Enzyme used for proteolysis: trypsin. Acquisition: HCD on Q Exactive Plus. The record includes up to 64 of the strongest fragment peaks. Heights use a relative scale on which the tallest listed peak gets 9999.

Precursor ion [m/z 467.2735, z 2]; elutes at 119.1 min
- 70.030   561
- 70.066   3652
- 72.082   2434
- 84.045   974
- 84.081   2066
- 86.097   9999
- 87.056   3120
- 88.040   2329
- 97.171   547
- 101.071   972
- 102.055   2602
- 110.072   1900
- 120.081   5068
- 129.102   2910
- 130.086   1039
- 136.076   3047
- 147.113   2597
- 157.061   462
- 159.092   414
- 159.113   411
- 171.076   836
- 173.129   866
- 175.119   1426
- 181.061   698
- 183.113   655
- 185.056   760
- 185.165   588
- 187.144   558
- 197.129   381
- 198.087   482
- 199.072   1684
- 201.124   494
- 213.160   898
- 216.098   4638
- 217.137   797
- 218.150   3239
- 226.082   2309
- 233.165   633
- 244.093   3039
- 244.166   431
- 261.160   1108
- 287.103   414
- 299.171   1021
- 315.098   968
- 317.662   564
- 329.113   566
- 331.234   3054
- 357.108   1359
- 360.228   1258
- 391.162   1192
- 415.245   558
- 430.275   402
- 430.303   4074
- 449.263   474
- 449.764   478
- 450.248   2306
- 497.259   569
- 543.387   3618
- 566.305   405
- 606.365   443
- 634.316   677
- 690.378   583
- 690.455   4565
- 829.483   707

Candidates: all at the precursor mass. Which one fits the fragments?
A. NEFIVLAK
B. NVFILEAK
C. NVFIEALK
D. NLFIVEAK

Answer: A
Compare the matched b and y ions: 8 for A, 2 for B, 2 for C and 2 for D.

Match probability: 0.99
Fragment matches:
ion	m/z
Imm-V	72.082
Imm-E-H2O	84.045
Imm-K-NH3	84.081
Imm-L/I	86.097
a1	87.056
Imm-E	102.055
Imm-F	120.081
y1-H2O	129.102
y1-NH3	130.086
y1	147.113
int. IV-CO	185.165
y2-NH3	201.124
int. IV	213.160
a2	216.098
y2	218.150
b2-H2O	226.082
int. FI-CO	233.165
b2	244.093
int. FI	261.160
y3	331.234
int. FIV	360.228
b3	391.162
y4	430.303
y5	543.387
y6	690.455